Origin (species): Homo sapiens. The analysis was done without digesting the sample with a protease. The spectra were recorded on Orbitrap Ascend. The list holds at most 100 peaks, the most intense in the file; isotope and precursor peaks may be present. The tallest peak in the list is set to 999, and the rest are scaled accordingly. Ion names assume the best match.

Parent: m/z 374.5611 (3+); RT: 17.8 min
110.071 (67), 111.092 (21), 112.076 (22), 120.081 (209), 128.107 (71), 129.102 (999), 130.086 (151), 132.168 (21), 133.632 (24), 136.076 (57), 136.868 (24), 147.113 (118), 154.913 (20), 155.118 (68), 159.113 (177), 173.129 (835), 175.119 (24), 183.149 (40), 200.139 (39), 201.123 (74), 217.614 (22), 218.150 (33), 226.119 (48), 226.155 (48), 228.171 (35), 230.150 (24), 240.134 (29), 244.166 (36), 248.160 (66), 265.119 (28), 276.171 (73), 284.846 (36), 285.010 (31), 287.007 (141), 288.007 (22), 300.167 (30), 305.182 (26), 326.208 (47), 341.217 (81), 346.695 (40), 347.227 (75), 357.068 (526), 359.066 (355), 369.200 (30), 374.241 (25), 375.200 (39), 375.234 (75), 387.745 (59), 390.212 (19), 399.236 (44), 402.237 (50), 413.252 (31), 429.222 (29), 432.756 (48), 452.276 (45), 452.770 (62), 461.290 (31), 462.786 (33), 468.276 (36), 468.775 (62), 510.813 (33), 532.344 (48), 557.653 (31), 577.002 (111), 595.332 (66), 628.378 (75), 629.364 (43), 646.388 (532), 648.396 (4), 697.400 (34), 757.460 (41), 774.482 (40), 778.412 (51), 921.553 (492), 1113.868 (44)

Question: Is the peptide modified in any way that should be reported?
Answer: No reportable modification.

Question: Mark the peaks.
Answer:
y1: 147.113
y2: 248.160
y3: 347.227
y5: 532.344
y6: 646.388
y7: 774.482
y7(2+): 387.745
y8: 921.553
y9(2+): 510.813
b2: 201.123
y1-H2O: 129.102
y1-NH3: 130.086
y2-H2O: 230.150
y6-H2O: 628.378
y6-NH3: 629.364
y7-NH3: 757.460
y8-H2O(2+): 452.276
y8-NH3(2+): 452.770
a2: 173.129
int. KV: 228.171
int. FK: 276.171
int. KNG: 300.167
int. FKN: 390.212
int. NGKV: 399.236
immonium F: 120.081

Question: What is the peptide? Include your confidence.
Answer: TVFKNGKVTK
Confidence: 0.99

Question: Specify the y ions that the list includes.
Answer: y1, y2, y3, y5, y6, y7, y8 and y9.